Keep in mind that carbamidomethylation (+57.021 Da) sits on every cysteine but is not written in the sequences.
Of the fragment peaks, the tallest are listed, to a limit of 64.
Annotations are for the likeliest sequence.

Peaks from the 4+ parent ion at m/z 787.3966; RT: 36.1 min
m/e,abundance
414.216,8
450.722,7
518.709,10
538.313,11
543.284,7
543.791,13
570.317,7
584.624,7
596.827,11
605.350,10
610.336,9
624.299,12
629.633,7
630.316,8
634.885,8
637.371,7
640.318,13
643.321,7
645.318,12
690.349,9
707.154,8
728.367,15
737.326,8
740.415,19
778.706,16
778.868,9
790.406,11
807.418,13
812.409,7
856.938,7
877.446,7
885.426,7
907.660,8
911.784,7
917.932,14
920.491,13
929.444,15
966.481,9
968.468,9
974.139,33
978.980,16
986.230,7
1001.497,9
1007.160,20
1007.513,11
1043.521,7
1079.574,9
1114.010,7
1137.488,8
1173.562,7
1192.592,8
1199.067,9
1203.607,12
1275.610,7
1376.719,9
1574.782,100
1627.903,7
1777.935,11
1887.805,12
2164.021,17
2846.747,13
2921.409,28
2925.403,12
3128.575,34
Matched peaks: nothing assigned
Candidate: not identified

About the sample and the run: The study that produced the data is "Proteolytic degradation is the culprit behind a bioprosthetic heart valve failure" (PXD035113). The sample derives from Homo sapiens. Protease used: trypsin. Instrument | maXis.